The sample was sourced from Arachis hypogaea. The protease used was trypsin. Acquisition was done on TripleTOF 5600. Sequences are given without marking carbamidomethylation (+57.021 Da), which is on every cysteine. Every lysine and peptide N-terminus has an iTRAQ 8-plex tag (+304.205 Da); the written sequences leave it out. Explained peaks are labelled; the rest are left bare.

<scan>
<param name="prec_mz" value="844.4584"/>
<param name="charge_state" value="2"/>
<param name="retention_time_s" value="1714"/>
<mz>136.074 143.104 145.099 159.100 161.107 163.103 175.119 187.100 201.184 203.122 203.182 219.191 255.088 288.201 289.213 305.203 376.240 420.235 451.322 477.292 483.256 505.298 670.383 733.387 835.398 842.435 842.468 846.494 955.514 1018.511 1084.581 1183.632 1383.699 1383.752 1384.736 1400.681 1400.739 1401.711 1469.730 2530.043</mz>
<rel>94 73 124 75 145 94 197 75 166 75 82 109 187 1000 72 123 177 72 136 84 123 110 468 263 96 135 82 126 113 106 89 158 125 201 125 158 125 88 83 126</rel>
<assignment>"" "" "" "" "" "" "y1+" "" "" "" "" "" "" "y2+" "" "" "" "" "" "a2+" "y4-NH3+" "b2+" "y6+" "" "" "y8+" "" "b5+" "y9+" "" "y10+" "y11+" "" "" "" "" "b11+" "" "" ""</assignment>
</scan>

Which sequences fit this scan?
AEVEIGDGLPDIR 99%